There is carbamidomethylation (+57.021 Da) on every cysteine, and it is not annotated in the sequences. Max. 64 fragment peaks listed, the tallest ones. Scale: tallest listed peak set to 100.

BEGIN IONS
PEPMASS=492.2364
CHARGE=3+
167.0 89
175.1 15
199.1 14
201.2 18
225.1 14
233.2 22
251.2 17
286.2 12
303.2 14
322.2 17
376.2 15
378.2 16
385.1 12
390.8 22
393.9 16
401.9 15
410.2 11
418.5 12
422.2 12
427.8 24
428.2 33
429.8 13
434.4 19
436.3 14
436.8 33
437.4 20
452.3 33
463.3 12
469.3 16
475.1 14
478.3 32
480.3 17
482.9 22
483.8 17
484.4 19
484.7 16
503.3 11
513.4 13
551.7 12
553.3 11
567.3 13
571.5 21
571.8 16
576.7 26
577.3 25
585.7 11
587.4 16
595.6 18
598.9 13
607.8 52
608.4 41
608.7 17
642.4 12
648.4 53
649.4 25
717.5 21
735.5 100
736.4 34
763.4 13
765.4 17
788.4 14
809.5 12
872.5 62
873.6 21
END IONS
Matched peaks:
175.1  y1
478.3  y4
577.3  y5
648.4  y6
735.5  y7
872.5  y8
436.8  y8^2
607.8  y12^2
649.4  y6 M+1
736.4  y7 M+1
873.6  y8 M+1
Putative IDs:
1. EMGGDIHSAVTTTR (0.99)
PTMs: none
Theoretical neutral mass: 1473.6882 Da
Error: -0.6 ppm
Bond coverage: 7 of 13
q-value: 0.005
Precursor neutral mass: 1473.687 Da

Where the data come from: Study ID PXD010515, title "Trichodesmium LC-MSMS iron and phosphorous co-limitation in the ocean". Source organism: Trichodesmium erythraeum IMS101. Recorded for this sample: strain: IMS101. Proteins were proteolysed with trypsin. Mass spectrometer: Orbitrap Fusion. Expect fragment mass errors of up to 0.5 m/z.